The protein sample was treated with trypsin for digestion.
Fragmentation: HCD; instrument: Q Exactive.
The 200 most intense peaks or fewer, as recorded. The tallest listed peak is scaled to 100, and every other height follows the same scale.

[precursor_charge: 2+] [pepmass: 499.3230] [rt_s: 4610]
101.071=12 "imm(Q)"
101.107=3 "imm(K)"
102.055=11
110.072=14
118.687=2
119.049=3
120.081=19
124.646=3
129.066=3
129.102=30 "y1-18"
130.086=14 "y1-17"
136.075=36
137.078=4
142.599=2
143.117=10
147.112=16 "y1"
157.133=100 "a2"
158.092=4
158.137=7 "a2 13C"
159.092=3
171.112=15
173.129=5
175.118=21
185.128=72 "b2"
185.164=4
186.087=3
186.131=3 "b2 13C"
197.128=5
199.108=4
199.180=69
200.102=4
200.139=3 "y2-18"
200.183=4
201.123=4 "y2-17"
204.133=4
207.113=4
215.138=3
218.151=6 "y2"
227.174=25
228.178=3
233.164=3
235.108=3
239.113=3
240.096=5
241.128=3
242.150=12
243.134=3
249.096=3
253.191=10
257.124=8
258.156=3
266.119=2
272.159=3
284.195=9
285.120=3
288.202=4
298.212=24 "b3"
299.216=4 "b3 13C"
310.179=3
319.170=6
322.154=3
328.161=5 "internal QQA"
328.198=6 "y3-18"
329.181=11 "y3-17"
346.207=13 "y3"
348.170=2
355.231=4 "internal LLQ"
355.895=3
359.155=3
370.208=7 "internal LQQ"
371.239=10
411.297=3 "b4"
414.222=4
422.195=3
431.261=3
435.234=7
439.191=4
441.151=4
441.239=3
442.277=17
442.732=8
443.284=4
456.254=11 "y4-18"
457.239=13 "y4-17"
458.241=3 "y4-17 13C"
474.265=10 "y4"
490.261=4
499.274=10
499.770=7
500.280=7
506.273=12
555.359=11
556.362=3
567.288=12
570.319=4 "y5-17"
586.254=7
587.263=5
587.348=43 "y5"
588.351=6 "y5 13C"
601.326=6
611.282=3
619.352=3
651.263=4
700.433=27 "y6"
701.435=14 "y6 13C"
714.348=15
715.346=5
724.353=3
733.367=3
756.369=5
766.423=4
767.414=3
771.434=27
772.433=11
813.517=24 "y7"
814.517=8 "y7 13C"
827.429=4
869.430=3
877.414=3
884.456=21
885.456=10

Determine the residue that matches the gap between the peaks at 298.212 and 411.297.
Here the gap is 113.085, a match for leucine or isoleucine (L/I) with its residue mass of 113.084.

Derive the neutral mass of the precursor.
996.631 Da, which is the difference m/z − 1.00728 multiplied by 2.

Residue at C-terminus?
Lysine, symbol K.

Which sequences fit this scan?
- ALLLLQQAK - 99%

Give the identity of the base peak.
m/z 157.133 is a2: the first 2 residues (AL), charge 1+, minus CO.

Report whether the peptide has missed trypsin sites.
None.

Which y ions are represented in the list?
y1, y2, y3, y4, y5, y6 and y7.